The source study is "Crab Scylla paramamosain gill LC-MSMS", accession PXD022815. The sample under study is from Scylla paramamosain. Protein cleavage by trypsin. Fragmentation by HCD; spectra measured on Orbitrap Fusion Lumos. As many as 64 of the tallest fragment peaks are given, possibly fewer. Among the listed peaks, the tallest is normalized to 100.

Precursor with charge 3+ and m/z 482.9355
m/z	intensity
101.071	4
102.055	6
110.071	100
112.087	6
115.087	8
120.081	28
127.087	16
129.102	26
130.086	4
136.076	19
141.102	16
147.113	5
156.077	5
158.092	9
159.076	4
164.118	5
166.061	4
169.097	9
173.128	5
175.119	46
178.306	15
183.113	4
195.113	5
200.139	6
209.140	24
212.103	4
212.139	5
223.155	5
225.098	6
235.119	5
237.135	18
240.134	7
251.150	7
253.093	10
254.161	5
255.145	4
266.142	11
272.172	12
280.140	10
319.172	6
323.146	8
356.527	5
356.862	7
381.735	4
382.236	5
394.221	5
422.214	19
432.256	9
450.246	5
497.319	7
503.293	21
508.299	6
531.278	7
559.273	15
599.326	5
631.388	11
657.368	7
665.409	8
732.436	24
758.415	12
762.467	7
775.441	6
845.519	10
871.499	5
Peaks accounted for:
175.12	y1 +R
319.17	y3 +GS
432.26	y4 +L
503.29	y5 +A
775.44	y7 +TK(carb)
237.14	b2 +HV
422.21	b4 +GQ
559.27	b5 +H
280.14	b5^2
158.09	y1-NH3
657.37	y6-NH3
758.42	y7-NH3
871.50	y8-NH3
209.14	a2
394.22	a4
531.28	a5
223.16	int. HL-CO
251.15	int. HL
323.15	int. GQH
101.07	imm Q
110.07	imm H
112.09	imm R-NH3
Suggested sequence: HVGQHLTK(carb)ALGSR
Confidence: favoured, 80%
Measured neutral mass: 1445.785 Da